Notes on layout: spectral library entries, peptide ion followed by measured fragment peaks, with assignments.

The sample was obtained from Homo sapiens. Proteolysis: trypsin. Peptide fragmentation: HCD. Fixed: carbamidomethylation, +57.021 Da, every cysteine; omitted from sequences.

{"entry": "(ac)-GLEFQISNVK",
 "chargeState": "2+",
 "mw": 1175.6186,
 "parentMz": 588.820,
 "msms": [[110.073, 46], [120.082, 201, "imm. F"], [129.103, 194, "y1-18"], [130.088, 124, "y1-17"], [133.087, 46], [136.077, 58], [143.119, 54], [147.114, 273, "y1"], [149.025, 263], [157.051, 48], [175.120, 127], [185.130, 131, "a2"], [197.131, 79], [199.182, 106], [201.125, 63, "internal-IS"], [202.084, 125, "internal-SN"], [213.125, 999, "b2"], [215.141, 141, "internal-LE-28"], [231.115, 116], [242.152, 116, "internal-QI"], [243.136, 410, "internal-LE"], [246.183, 194, "y2"], [249.125, 67], [257.163, 82], [258.147, 68], [259.110, 101], [275.172, 54], [276.137, 233, "internal-FQ"], [301.154, 65, "internal-SNV"], [314.175, 60, "a3"], [315.170, 72, "internal-ISN"], [342.169, 823, "b3"], [343.166, 80], [343.202, 48, "y3-17"], [360.227, 239, "y3"], [386.244, 76], [387.169, 183, "internal-EFQ-18"], [387.276, 84], [388.258, 107], [389.220, 54, "internal-FQI"], [405.180, 66, "internal-EFQ"], [414.239, 61, "internal-ISNV"], [426.202, 45], [430.234, 69, "y4-17"], [447.260, 885, "y4"], [458.312, 76], [480.236, 44], [487.329, 50], [489.239, 164, "b4"], [525.269, 71], [545.347, 136], [558.367, 134], [560.345, 633, "y5"], [636.315, 59], [670.396, 129, "y6-18"], [671.378, 319, "y6-17"], [674.318, 66], [687.411, 133], [688.405, 505, "y6"], [818.442, 63, "y7-17"], [835.474, 912, "y7"], [871.460, 53], [946.507, 106, "y8-18"], [964.517, 265, "y8"]]}
Reliability: 99%

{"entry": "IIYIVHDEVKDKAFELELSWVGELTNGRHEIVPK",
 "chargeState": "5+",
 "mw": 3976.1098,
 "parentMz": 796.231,
 "msms": [[129.102, 94, "y1-18"], [130.065, 90], [132.081, 58], [136.076, 68, "imm. Y"], [147.113, 64, "y1"], [159.092, 362, "imm. W"], [199.180, 567, "a2"], [215.139, 46, "internal-LT"], [226.155, 123, "y2-18"], [227.175, 243, "b2"], [244.165, 635, "y2"], [249.160, 76, "internal-IY-28"], [258.161, 48], [274.119, 87, "internal-SW"], [277.154, 82, "internal-IY"], [343.234, 74, "y3"], [390.239, 153, "b3"], [503.323, 56, "b4"], [554.282, 68], [575.820, 56, "y10^2"], [603.814, 115], [632.363, 93, "y11^2"], [696.880, 94, "y12^2"], [725.394, 999, "y13^2"], [774.928, 429, "y14^2"], [787.894, 46], [788.395, 49], [789.906, 58], [827.430, 48], [844.437, 77], [844.939, 108], [845.189, 43], [867.968, 238, "y15^2"], [869.707, 50], [869.957, 70], [878.443, 45], [900.976, 52, "b15^2"], [908.959, 153], [911.483, 334, "y16^2"], [934.243, 68], [934.488, 80], [938.495, 175], [938.745, 378], [938.994, 473], [957.521, 62, "b16^2"], [965.501, 144, "b8-18"], [967.021, 66], [967.270, 80], [968.023, 131, "y17^2"], [1000.517, 47], [1009.019, 90], [1022.044, 171, "b17^2"], [1032.549, 69, "y18^2"], [1065.560, 43], [1078.584, 104, "b18^2"], [1082.588, 53, "b9"], [1113.097, 122, "b19-18^2"], [1122.102, 182, "b19^2"], [1150.621, 47], [1170.288, 58], [1170.602, 76], [1206.624, 293, "b20-17^2"], [1215.144, 62, "b20^2"], [1305.688, 97]]}
Reliability: 99%

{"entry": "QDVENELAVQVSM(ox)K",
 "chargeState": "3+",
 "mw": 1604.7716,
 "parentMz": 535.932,
 "msms": [[120.081, 74], [129.103, 92, "y1-18"], [130.087, 37, "y1-17"], [143.118, 82, "internal-AV-28"], [147.113, 81, "y1"], [149.045, 48], [167.055, 124], [171.113, 40, "internal-AV"], [181.061, 35], [218.151, 32], [223.064, 38], [226.082, 119, "b2-18"], [228.134, 104, "internal-VQ"], [239.095, 95], [244.093, 178, "b2"], [277.120, 38, "y2-17"], [280.015, 37], [280.129, 30], [281.051, 128], [294.148, 92, "y2"], [295.651, 46, "y5-18^2"], [299.062, 999], [299.171, 99, "internal-AVQ"], [317.182, 144, "y3-64"], [320.083, 99], [325.152, 34, "b3-18"], [326.133, 35, "b3-17"], [343.161, 127, "b3"], [344.976, 82], [354.193, 34, "y6^2"], [355.125, 46], [359.030, 85], [381.181, 296, "y3"], [415.037, 297], [416.252, 137, "y4-64"], [454.194, 91, "b4-18"], [464.966, 32], [472.202, 103, "b4"], [480.249, 324, "y4"], [503.108, 86], [526.306, 111], [527.283, 113], [544.312, 120, "y5-64"], [568.236, 43, "b5-18"], [569.221, 104, "b5-17"], [586.245, 106, "b5"], [587.240, 45], [590.299, 93, "y5-18"], [591.285, 204, "y5-17"], [608.307, 324, "y5"], [638.416, 35], [643.376, 186, "y6-64"], [697.278, 162, "b6-18"], [698.263, 458, "b6-17"], [707.376, 319, "y6"], [714.419, 281, "y7-64"], [715.293, 423, "b6"], [759.431, 32], [778.411, 335, "y7"], [810.363, 46, "b7-18"], [811.357, 91], [828.370, 46, "b7"], [882.383, 42, "b8-17"], [899.410, 100, "b8"]]}
Reliability: 99%

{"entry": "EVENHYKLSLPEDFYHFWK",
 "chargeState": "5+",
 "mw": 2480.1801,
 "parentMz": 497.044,
 "msms": [[110.071, 353, "imm. H"], [120.081, 383, "imm. F"], [129.102, 266, "y1-18"], [130.086, 192, "y1-17"], [136.076, 307, "imm. Y"], [147.113, 258, "y1"], [155.118, 115], [159.091, 174, "imm. W"], [173.128, 175], [183.113, 999], [199.107, 271, "internal-PE-28"], [201.123, 266, "a2"], [211.107, 206, "b2-18"], [227.102, 233, "internal-PE"], [235.107, 237], [285.134, 174, "internal-HF"], [301.129, 103, "internal-HY"], [309.163, 118, "y4^2"], [333.191, 397, "y2"], [342.129, 288, "internal-PED"], [390.694, 121, "y5^2"], [414.741, 127], [417.525, 190], [423.529, 782, "y9^3"], [448.197, 203, "internal-FYH"], [464.228, 185, "y6^2"], [470.255, 298], [476.228, 118], [479.260, 233], [480.260, 537, "y3"], [484.250, 107], [489.253, 233], [489.745, 170], [519.257, 105], [521.742, 356, "y7^2"], [527.768, 322], [532.762, 245], [541.766, 425, "b9-18^2"], [563.243, 133], [575.307, 132], [575.803, 189], [577.258, 448, "y8-18^2"], [584.311, 504], [586.263, 186, "y8^2"], [589.304, 191], [591.250, 263, "b5-18"], [598.308, 244, "b10-18^2"], [616.779, 279], [617.319, 397, "y4"], [634.790, 659, "y9^2"], [635.290, 664, "y9^2 isotope"], [674.255, 127], [710.292, 120], [754.313, 333, "b6-18"], [771.340, 352], [780.381, 310, "y5"], [789.316, 132, "internal-PEDFYH"], [882.407, 170, "b7-18"], [927.449, 135, "y6"], [936.386, 112], [969.440, 122], [1042.478, 243, "y7"], [1064.515, 116], [1171.516, 149, "y8"]]}
Reliability: 99%